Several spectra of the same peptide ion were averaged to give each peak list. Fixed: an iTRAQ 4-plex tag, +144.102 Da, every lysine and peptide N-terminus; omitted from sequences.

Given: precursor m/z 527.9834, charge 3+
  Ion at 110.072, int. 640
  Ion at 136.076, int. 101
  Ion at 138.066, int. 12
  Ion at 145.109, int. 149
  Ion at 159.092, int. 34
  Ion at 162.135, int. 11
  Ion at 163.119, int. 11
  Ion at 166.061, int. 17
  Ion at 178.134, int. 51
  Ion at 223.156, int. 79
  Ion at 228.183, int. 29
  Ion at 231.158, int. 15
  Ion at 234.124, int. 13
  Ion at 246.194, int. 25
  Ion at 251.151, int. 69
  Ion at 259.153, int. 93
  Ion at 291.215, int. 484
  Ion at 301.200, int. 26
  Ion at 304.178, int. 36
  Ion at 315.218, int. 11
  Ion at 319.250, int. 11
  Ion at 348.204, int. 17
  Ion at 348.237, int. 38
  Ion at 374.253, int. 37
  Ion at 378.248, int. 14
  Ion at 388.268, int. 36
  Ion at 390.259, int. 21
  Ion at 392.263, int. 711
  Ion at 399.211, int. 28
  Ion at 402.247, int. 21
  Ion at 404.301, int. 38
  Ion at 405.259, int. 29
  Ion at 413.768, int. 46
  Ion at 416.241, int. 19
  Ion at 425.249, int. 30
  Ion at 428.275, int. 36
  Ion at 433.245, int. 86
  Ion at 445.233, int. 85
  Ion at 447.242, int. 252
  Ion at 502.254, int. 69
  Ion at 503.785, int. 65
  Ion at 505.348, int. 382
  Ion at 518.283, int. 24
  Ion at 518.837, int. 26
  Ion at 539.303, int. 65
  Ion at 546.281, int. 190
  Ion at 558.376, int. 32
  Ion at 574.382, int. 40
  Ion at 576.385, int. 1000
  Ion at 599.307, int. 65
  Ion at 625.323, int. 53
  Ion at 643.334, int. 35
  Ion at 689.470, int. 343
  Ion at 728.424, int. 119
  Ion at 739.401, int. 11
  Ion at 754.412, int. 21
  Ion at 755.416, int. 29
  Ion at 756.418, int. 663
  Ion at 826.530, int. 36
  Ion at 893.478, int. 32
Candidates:
1) NWTPLHIAITK (prob. 99%)
Chemical formula: C69[13C]6H120N18[15N]2O17
Explained intensity: 86%
Bonds covered: 10 of 10
Order not shown by the fragments: none
Peak annotations: 291.215 y1, 392.263 y2, 505.348 y3, 576.385 y4, 689.470 y5, 826.530 y6, 413.768 y6++, 518.837 y8++, 259.153 b1, 445.233 b2, 546.281 b3, 643.334 b4, 756.418 b5, 893.478 b6, 447.242 b6++, 503.785 b7++, 539.303 b8++, 374.253 y2-H2O, 558.376 y4-H2O, 405.259 y6-NH3++, 625.323 b4-H2O, 231.158 a1, 518.283 a3, 728.424 a5, 223.156 int. LH-CO, 251.151 int. LH, 348.204 int. PLH, 110.072 immonium H, 159.092 immonium W, 145.109 tag ion

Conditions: Organism(s): Plasmodium falciparum. Frag. method: HCD.